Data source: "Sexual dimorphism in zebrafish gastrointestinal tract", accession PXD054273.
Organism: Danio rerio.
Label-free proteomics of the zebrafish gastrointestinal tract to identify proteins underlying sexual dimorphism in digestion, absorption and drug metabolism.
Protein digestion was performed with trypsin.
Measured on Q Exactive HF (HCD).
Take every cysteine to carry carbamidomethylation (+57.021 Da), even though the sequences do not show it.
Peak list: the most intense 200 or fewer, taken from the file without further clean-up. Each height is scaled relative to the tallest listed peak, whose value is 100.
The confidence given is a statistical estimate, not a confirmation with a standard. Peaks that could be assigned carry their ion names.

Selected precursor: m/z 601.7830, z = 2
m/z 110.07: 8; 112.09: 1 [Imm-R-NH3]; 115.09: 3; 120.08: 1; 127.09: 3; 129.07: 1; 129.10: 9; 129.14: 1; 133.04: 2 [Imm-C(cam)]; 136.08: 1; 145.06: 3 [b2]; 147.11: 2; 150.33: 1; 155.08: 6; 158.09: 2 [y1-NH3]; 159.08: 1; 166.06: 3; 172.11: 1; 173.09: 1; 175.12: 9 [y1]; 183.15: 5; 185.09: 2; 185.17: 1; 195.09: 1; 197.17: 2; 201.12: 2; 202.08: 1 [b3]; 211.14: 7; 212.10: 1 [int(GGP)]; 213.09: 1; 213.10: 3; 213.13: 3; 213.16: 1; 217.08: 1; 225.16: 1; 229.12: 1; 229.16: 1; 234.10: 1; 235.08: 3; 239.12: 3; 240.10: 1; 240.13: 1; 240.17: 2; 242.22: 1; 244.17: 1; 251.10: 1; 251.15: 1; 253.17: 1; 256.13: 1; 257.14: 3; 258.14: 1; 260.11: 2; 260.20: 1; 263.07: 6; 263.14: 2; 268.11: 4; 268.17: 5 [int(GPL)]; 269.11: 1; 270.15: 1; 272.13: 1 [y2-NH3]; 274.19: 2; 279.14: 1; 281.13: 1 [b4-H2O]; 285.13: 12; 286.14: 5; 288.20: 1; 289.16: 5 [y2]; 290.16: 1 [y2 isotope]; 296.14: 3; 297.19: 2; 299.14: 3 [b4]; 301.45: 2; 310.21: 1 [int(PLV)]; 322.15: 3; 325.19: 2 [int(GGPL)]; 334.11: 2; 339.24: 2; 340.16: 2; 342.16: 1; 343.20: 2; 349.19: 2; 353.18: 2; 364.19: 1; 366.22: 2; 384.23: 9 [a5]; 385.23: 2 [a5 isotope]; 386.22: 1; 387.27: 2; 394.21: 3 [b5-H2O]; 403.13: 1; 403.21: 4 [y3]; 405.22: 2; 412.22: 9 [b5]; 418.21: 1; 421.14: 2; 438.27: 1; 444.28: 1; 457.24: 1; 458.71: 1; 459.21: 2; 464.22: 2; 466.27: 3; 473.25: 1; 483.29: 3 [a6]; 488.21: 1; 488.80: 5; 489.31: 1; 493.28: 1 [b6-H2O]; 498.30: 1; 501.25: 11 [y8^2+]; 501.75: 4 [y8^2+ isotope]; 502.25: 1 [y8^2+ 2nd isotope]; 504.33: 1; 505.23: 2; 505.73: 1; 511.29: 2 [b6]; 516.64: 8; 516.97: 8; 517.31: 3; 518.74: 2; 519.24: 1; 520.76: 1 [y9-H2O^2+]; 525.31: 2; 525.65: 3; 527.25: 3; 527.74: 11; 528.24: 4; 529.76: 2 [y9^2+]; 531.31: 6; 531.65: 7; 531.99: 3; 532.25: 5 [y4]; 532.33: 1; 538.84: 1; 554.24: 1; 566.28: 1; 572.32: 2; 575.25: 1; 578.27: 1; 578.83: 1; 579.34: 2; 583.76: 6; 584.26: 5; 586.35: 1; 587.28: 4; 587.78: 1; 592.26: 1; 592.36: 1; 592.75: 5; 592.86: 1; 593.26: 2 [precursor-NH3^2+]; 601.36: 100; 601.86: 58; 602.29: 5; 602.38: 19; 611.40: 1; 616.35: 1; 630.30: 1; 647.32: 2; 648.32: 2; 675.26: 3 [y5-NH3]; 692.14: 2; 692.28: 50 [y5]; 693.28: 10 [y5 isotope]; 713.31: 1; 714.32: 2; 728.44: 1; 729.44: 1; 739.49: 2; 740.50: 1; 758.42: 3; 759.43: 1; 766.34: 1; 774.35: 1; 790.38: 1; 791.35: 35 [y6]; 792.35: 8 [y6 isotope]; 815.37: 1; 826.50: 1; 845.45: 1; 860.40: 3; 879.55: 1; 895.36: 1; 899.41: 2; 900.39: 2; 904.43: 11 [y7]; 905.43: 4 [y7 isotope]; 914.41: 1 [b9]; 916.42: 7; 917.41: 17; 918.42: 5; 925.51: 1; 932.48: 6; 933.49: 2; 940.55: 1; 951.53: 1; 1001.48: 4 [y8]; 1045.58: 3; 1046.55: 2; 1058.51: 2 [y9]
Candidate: SGGPLVCENNR
ID confidence: almost certain, 99%
Elemental formula: C47H79N17O18S | Monoisotopic mass: 1201.5510 Da | Error: +0.4 ppm | Share of listed intensity explained: 29% | Bond coverage: 9 of 10 | Observed mass: 1201.551 Da | Peptide ends: one end was not made by the enzyme